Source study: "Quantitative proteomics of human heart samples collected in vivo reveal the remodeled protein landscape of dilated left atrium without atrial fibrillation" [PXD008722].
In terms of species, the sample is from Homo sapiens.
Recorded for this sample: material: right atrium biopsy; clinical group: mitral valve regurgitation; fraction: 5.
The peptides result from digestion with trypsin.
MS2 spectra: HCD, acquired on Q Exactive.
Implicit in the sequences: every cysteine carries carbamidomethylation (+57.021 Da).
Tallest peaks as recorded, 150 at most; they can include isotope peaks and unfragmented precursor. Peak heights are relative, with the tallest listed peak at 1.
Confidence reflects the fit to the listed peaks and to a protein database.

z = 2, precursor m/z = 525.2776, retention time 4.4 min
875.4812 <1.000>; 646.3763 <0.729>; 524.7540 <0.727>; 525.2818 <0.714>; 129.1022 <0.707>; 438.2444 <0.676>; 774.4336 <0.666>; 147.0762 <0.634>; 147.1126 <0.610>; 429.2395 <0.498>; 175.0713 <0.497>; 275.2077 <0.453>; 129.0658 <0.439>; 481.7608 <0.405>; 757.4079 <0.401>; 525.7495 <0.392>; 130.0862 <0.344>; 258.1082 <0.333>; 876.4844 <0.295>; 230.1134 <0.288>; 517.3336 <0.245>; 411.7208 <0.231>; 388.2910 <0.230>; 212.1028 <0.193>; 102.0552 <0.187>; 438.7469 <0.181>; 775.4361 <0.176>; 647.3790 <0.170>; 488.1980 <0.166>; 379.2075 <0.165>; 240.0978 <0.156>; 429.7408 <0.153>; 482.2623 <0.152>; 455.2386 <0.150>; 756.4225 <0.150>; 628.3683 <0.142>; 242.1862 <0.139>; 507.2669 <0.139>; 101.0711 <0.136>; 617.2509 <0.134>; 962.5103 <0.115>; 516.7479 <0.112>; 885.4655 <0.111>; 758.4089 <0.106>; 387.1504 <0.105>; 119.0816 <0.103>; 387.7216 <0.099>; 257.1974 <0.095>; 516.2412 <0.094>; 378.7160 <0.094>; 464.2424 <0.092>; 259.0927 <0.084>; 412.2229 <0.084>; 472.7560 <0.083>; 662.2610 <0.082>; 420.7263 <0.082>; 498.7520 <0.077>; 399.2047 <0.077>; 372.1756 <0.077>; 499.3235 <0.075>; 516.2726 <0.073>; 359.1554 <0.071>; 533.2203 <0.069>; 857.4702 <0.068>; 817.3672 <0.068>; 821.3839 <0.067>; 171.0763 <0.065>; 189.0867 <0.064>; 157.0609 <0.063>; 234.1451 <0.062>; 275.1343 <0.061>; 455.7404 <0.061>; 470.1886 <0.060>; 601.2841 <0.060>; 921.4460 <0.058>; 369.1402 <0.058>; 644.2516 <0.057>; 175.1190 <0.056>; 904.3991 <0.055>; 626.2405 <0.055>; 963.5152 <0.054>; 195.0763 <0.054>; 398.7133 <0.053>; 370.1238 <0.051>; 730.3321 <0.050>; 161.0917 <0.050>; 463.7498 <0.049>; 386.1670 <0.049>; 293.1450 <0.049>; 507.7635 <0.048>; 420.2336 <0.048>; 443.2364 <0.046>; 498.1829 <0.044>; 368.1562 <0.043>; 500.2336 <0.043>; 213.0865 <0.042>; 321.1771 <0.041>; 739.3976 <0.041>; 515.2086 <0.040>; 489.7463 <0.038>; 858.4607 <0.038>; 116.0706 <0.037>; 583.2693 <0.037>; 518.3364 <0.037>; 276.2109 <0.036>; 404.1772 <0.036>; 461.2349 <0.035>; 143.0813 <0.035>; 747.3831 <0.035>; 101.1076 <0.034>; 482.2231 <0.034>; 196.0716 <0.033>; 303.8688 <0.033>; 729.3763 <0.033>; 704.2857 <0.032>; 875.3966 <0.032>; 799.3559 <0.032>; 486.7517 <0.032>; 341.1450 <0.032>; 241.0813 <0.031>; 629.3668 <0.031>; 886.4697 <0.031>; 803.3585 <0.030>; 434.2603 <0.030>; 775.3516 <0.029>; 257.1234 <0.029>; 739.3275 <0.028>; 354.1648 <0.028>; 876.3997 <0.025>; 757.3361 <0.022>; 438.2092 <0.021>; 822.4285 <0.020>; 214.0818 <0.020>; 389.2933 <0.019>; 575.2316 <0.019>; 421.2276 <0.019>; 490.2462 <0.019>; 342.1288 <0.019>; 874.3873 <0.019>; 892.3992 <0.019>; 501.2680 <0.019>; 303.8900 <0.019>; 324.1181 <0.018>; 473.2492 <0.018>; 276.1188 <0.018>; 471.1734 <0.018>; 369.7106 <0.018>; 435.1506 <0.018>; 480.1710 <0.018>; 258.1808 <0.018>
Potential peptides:
1. SSTQEEIKK, probability 99%
Chemical formula: C43H76N12O18
Theoretical neutral mass: 1048.5401 Da
Precursor mass error: +0.6 ppm
Intensity explained: 68%
Cleavages seen: 8 of 8
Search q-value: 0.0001
Measured neutral mass: 1048.541 Da
Stretches of unproven order: none
Peaks accounted for: Imm-Q (101.0711), Imm-K (101.1076), Imm-E (102.0552), y1-H2O (129.1022), y1-NH3 (130.0862), a2 (147.0762), y1 (147.1126), b2-H2O (157.0609), int. ST-CO (161.0917), int. ST-H2O (171.0763), b2 (175.0713), int. ST (189.0867), int. TQ-H2O (212.1028), int. TQ (230.1134), int. EE-H2O (241.0813), int. IK (242.1862), y2-H2O (257.1974), b3-H2O (258.1082), y2-NH3 (258.1808), int. EE (259.0927), y2 (275.2077), b3 (276.1188), y2+i (276.2109), int. TQE-H2O (341.1450), int. EEI-H2O (354.1648), int. TQE (359.1554), int. EEI (372.1756), y6-H2O²⁺ (378.7160), y6-NH3²⁺ (379.2075), b4-H2O (386.1670), b4-NH3 (387.1504), y6²⁺ (387.7216), y3 (388.2910), y3+i (389.2933), b4 (404.1772), y7-H2O²⁺ (429.2395), y7-H2O²⁺+i (429.7408), y7²⁺ (438.2444), y7²⁺+i (438.7469), y8-H2O²⁺ (472.7560), y8-NH3²⁺ (473.2492), y8²⁺ (481.7608), y8²⁺+i (482.2623), int. TQEE (488.1980), y4-H2O (499.3235), int. QEEI (500.2336), b5-H2O (515.2086), parent-H2O²⁺ (516.2726), y4 (517.3336), y4+i (518.3364), b5 (533.2203), y5-H2O (628.3683), y5-H2O+i (629.3668), b6-H2O (644.2516), y5 (646.3763), y5+i (647.3790), b6 (662.2610), y6-H2O (756.4225), b7-H2O (757.3361), y6-NH3 (757.4079), y6-NH3+i (758.4089), y6 (774.4336), b7 (775.3516), y6+i (775.4361), y7-H2O (857.4702), y7-NH3 (858.4607), y7 (875.4812), y7+i (876.4844), y8 (962.5103), y8+i (963.5152)
Looks chimeric with: ERESDLSSK, 2+, precursor 525.76. Ions: y2 (234.1451), y3 (321.1771), y4 (434.2603), b5 (617.2509), b6 (730.3321), b7 (817.3672), b8 (904.3991)